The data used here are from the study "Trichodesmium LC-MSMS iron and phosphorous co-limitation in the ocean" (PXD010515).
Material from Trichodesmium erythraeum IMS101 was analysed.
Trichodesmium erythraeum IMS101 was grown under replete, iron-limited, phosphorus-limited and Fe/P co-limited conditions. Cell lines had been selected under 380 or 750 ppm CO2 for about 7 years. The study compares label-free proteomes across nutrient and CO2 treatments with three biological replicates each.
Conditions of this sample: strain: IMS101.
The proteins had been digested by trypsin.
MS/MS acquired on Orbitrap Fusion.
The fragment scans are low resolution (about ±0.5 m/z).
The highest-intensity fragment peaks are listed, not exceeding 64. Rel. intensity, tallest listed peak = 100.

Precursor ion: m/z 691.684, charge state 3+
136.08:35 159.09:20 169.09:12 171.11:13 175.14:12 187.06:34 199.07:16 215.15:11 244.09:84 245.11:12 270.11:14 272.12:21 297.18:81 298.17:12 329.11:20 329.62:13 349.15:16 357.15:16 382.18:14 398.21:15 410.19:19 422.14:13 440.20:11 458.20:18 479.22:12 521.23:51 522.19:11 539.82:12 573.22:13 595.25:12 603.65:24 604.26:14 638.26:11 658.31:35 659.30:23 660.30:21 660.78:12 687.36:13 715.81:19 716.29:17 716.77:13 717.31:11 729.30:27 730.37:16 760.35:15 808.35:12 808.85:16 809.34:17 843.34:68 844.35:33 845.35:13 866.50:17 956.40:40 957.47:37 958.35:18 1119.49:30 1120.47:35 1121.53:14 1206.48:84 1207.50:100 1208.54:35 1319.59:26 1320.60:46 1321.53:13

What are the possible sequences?
DAGLTPAQISYINAHGTSTR - 0.99

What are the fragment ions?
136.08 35 immonium Y
159.09 20 a2
169.09 12 b2-H2O
171.11 13 none
175.14 12 y1
187.06 34 b2
199.07 16 none
215.15 11 none
244.09 84 b3
245.11 12 none
270.11 14 none
272.12 21 none
297.18 81 none
298.17 12 none
329.11 20 a4
329.62 13 y6²⁺
349.15 16 none
357.15 16 b4
382.18 14 none
398.21 15 none
410.19 19 none
422.14 13 y8²⁺
440.20 11 b5-H2O
458.20 18 b5
479.22 12 none
521.23 51 y5
522.19 11 y5 13C
539.82 12 none
573.22 13 y16³⁺
595.25 12 none
603.65 24 y11²⁺
604.26 14 none
638.26 11 none
658.31 35 y6
659.30 23 none
660.30 21 none
660.78 12 y12²⁺
687.36 13 none
715.81 19 none
716.29 17 none
716.77 13 none
717.31 11 none
729.30 27 y7
730.37 16 y7 13C
760.35 15 y14²⁺
808.35 12 none
808.85 16 y15²⁺
809.34 17 none
843.34 68 y8
844.35 33 y8 13C
845.35 13 none
866.50 17 none
956.40 40 y9
957.47 37 none
958.35 18 none
1119.49 30 y10
1120.47 35 none
1121.53 14 none
1206.48 84 y11
1207.50 100 none
1208.54 35 none
1319.59 26 y12
1320.60 46 none
1321.53 13 none

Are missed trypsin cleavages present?
No site was missed.

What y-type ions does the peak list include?
y1, y5, y6, y7, y8, y9, y10, y11, y12, y14, y15 and y16.

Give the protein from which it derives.
3-oxoacyl-[acyl-carrier-protein] synthase 2 (Tery_0451, Q119B4), residues 293 to 312.

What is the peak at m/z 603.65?
You are looking at y11²⁺ at m/z 603.65, which corresponds to the last 11 residues (SYINAHGTSTR), charge 2+.